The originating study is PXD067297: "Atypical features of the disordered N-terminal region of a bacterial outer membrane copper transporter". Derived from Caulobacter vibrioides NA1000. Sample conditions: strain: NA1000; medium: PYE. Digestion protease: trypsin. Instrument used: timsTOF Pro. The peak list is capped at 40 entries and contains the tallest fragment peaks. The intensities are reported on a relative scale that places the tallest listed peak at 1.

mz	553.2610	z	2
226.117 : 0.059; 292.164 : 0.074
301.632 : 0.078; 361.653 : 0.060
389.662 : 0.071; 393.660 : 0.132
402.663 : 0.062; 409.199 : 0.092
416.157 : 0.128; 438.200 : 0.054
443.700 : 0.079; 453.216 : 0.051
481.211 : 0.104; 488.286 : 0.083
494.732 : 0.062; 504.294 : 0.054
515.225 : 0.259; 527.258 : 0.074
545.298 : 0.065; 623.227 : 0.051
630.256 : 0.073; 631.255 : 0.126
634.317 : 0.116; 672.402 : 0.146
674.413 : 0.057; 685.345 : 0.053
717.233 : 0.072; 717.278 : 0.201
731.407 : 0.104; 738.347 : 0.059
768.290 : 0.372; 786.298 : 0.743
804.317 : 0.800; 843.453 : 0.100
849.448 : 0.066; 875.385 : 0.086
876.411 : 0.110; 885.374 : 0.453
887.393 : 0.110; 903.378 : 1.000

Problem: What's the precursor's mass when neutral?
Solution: The neutral mass is 1104.507 Da, from (m/z − 1.00728) × 2.

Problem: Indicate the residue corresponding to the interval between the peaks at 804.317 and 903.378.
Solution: Between the peaks lies a gap of 99.061, matching valine (V), for which the residue mass is 99.068.

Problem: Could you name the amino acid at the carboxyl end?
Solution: Alanine, written A.

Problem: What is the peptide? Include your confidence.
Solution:
  YHDVDSSVLA [0.99]

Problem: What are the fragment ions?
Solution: 903.378: b8, 804.317: b7, 786.298: b7-H2O, 885.374: b8-H2O, 515.225: b4, 717.278: b6, 393.660: b7-H2O++, 416.157: b3, 875.385: a8, 630.256: b5, 402.663: b7++